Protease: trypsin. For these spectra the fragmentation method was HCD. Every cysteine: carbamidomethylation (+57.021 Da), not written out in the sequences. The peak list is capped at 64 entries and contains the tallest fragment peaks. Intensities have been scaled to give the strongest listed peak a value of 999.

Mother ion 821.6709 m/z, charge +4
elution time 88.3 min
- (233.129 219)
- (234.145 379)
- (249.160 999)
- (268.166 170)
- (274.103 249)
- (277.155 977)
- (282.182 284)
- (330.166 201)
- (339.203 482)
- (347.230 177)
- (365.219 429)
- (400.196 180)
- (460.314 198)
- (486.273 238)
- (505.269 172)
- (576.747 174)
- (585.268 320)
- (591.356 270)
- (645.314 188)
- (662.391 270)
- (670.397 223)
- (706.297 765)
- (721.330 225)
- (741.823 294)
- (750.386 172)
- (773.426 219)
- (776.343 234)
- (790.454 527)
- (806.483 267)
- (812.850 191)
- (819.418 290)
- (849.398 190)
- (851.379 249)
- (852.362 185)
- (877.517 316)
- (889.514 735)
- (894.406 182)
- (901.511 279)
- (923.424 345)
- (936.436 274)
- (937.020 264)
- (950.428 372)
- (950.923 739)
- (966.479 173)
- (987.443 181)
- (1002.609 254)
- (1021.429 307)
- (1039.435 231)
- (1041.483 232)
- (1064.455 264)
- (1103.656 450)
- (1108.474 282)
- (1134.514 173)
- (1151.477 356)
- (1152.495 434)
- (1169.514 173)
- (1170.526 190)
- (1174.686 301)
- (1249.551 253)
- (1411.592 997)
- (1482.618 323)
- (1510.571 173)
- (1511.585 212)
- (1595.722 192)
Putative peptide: LYIDTDAGSDQHPGTEAQPLATLVQAMLISK (near certain, 99%)
Chemical formula: C143H231N37O49S; Calculated mass: 3282.6442 Da; Explained intensity: 43%; Order taken from the database: L1-Y2, I3-D4, T5-D6, A7-G8, D10-Q18, P19-L20, S30-K31
What each peak is: 234.15 -> y2; 249.16 -> a2; 277.16 -> b2; 282.18 -> int(PLA); 330.17 -> int(IDT); 339.20 -> int(QPL); 347.23 -> y3; 460.31 -> y4; 505.27 -> b4; 591.36 -> y5; 662.39 -> y6; 721.33 -> b6; 773.43 -> y7-NH3; 790.45 -> y7; 849.40 -> b8; 889.51 -> y8; 936.44 -> b9; 950.43 -> b18++; 950.92 -> b18++ iso1; 1002.61 -> y9; 1103.66 -> y10; 1174.69 -> y11